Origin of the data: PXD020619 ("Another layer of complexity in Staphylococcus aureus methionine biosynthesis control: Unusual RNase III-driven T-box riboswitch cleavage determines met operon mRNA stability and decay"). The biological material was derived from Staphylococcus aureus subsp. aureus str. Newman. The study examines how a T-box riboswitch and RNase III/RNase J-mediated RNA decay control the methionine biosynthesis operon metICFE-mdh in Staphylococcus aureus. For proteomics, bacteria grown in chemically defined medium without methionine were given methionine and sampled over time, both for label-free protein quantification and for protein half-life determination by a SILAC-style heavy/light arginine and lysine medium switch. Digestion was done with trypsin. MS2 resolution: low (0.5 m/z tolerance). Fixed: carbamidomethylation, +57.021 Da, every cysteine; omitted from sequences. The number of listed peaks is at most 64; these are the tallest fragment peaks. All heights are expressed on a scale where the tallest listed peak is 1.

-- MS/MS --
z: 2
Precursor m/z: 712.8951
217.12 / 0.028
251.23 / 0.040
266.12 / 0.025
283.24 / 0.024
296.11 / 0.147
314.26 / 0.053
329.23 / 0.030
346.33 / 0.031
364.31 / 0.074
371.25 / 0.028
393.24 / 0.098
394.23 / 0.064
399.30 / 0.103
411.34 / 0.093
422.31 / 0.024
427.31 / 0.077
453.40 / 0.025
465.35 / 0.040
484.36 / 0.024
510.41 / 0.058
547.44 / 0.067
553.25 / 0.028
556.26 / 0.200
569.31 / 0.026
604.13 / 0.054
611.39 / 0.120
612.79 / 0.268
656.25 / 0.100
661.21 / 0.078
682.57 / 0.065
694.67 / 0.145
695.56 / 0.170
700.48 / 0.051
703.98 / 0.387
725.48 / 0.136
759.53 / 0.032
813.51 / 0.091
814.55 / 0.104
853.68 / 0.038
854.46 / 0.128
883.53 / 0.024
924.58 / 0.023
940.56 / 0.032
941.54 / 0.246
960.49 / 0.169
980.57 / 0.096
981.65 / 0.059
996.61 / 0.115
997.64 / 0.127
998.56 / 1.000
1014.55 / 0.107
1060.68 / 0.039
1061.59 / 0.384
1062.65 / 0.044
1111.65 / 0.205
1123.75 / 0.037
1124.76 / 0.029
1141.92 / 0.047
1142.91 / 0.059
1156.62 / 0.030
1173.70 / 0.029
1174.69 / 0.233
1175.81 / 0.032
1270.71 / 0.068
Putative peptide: ISLIGSENTVQQK[Label:13C(6)15N(2)] (99%)
Modifications: a heavy SILAC label on K13
Formula: C54[13C]6H105N15[15N]2O22
Precursor mass error: -0.4 ppm
Share of listed intensity explained: 64%
Bond coverage: 11 of 12
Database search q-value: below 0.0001
Protein match: Bacterial luciferase family protein (NWMN_1525, A0A0H3K8V4)
Position in protein: 279-291
Organism: Staphylococcus aureus
Precursor neutral mass: 1423.776 Da
Residues the ladder does not order: I1-S2
Fragment assignments: 266.12 = y2-NH3, 283.24 = y2, 296.11 = b3-H2O, 314.26 = b3, 393.24 = y3-H2O, 399.30 = a4, 411.34 = y3, 427.31 = b4, 484.36 = b5, 510.41 = y4, 556.26 = y10²⁺, 611.39 = y5, 612.79 = y11²⁺, 682.57 = b7-H2O, 700.48 = b7, 703.98 = prec-H2O²⁺, 725.48 = y6, 814.55 = b8, 854.46 = y7, 924.58 = y8-NH3, 941.54 = y8, 980.57 = y9-H2O, 981.65 = y9-H2O 13C, 996.61 = b10-H2O, 997.64 = b10-NH3, 998.56 = y9, 1014.55 = b10, 1111.65 = y10, 1270.71 = b12